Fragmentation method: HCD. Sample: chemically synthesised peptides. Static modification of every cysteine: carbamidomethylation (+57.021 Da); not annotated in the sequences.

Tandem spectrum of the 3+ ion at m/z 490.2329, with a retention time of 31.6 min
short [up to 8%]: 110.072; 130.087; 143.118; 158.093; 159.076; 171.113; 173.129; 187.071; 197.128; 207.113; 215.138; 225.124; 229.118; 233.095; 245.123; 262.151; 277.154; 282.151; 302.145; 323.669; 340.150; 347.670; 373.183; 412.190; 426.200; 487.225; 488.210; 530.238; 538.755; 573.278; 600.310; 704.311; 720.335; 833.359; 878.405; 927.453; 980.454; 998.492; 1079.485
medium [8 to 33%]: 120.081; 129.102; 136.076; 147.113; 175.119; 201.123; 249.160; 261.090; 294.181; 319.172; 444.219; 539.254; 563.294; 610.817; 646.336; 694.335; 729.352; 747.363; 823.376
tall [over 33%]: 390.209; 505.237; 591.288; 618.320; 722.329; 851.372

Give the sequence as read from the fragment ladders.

For the precursor at m/z 490.2329 in charge state 3+, the neutral mass is 1467.677 Da.

Beginning at water plus a proton (19.018), read the y ions from the C-terminus:
y1 175.119: +156.101 = R
y2 262.151: +87.032 = S
y3 319.172: +57.021 = G
y4 390.209: +71.037 = A
y5 505.237: +115.028 = D
y6 618.320: +113.083 = L/I
y7 747.363: +129.043 = E
y8 878.405: +131.042 = M
Remaining mass between the last y ion and MH+: 590.28 = a gap of unknown composition

b ions, from the N-terminus, starting at a proton (1.007):
b? 373.183: +372.176 = maybe W + W
b? 444.219: +71.036 = A
b? 591.288: +147.069 = F
b? 722.329: +131.041 = M
b? 851.372: +129.043 = E
b? 1079.485: +228.113 = possibly D + L/I, or E + V, or M + P (order not shown)

These singly charged ions give only part of the sequence: [gap 372.176]AFMELDAGSR. I and L are not distinguished.

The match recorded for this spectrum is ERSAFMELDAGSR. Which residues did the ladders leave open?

- ERS: calculated 372.176, observed 372.176
Its calculated mass is 1467.678 Da, and the precursor gives 1467.677.

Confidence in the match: 99%
Peak annotations:
175.119	y1
262.151	y2
319.172	y3
390.209	y4
505.237	y5
618.320	y6
747.363	y7
878.405	y8
373.183	b3
444.219	b4
591.288	b5
722.329	b6
851.372	b7
1079.485	b9
158.093	y1-NH3
245.123	y2-NH3
302.145	y3-NH3
487.225	y5-H2O
488.210	y5-NH3
600.310	y6-H2O
729.352	y7-H2O
573.278	b5-H2O
833.359	b7-H2O
563.294	a5
694.335	a6
823.376	a7
159.076	int(SA)
187.071	int(DA)
201.123	int(LD-CO)
229.118	int(LD)
233.095	int(ME-CO)
261.090	int(ME)
120.081	Imm-F